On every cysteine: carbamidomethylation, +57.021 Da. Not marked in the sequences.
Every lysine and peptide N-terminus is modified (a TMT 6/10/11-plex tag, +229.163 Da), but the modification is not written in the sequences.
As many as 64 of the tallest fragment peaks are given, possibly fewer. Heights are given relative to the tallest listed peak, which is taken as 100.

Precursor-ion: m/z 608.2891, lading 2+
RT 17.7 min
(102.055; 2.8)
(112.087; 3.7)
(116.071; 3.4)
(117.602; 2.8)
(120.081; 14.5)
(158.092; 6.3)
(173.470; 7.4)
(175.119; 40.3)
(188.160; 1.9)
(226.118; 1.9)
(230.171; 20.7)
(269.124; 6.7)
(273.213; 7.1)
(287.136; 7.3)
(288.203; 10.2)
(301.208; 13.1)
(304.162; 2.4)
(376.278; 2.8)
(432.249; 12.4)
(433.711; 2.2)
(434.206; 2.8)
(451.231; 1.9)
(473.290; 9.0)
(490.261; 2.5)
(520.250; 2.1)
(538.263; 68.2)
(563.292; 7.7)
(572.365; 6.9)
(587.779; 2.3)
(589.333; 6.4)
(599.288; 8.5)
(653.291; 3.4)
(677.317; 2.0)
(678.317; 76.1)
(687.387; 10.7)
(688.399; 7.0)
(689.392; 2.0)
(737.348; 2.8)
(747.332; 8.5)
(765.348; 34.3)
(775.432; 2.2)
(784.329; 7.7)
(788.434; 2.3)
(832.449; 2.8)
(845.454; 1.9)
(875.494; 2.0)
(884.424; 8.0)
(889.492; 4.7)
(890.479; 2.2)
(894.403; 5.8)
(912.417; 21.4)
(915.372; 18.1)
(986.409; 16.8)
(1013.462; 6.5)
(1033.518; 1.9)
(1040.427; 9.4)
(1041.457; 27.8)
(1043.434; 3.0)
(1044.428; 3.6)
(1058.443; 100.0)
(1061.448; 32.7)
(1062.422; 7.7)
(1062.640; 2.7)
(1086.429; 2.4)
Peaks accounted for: 175.119 is y1 +R, 304.162 is y2 +E, 451.231 is y3 +F, 538.263 is y4 +S, 653.291 is y5 +D, 784.329 is y6 +M, 915.372 is y7 +M, 301.208 is b1 +A, 432.249 is b2 +M, 563.292 is b3 +M, 678.317 is b4 +D, 765.348 is b5 +S, 912.417 is b6 +F, 1041.457 is b7 +E, 158.092 is y1-NH3, 287.136 is y2-NH3, 434.206 is y3-NH3, 520.250 is y4-H2O, 747.332 is b5-H2O, 894.403 is b6-H2O, 273.213 is a1, 884.424 is a6, 1013.462 is a7, 599.288 is precursor-H2O++, 102.055 is Imm-E, 112.087 is Imm-R-NH3, 120.081 is Imm-F, 230.171 is intact tag
Ranking:
  AMMDSFER | 99%
Mods: only the fixed ones
Chemical formula: C48[13C]4H83N12[15N]O16S2
Bond coverage: 7 of 7
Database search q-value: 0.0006
Observed mass: 1214.564 Da
Order not shown by the fragments: none

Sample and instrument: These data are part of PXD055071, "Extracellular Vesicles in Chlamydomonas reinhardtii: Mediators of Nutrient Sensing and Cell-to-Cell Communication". The sample material stems from Chlamydomonas reinhardtii. Cells grown in TAP or nitrogen-free TAP under continuous light at 25 °C; extracellular vesicles isolated from culture medium and proteins analysed by LC-MS/MS on an Orbitrap Fusion. Sample conditions: material: extracellular vesicles from culture medium. Cleaved with trypsin. Spectra were recorded on Orbitrap Fusion using HCD fragmentation.